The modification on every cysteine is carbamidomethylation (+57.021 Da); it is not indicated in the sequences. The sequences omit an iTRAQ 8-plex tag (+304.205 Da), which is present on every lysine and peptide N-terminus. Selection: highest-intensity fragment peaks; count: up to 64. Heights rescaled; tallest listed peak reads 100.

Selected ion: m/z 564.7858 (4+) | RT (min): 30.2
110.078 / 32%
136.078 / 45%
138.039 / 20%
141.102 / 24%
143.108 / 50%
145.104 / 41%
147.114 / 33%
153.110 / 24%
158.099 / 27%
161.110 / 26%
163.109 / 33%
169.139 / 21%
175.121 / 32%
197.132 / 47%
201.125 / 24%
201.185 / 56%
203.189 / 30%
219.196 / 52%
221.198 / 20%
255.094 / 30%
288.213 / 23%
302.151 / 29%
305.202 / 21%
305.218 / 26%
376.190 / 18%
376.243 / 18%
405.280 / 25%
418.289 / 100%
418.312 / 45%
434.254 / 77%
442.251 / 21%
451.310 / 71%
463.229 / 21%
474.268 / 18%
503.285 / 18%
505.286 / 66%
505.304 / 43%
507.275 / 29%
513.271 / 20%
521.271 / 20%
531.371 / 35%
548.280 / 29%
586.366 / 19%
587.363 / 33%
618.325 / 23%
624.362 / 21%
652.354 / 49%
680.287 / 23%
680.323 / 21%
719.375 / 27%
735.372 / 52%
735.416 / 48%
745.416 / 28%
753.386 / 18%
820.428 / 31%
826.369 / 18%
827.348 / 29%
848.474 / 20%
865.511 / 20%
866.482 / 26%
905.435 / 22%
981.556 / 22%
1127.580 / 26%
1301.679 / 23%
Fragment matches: 175.12 y1 +R; 503.29 y4 +SQL; 618.33 y5 +D; 719.38 y6 +T; 905.44 y8 +DA; 418.29 b1 +L; 531.37 b2 +I
Sequences that fit:
1. LIAEGFGEDDDATDSQLR - highly likely, 90%
PTMs: only the fixed ones | Formula: C88[13C]7H150N25[15N]O37 | Precursor error: +12.4 ppm | Backbone bonds with an ion: 7 of 17 | Protein: AP-4 complex subunit epsilon (Ahy_Scaffold1g107287, A0A444WV44) | Taxon: Arachis hypogaea | Stretches of unproven order: A3-D10, D11-A12, S15-L17

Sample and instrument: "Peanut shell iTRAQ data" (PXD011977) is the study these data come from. Sampled organism(s): Arachis hypogaea. Conditions of this sample: run type: fraction series; material: shell; extract: high-pH reversed-phase peptide fraction; itraq channels: mixed treatment conditions. The enzyme used for digestion was trypsin. MS used: TripleTOF 5600.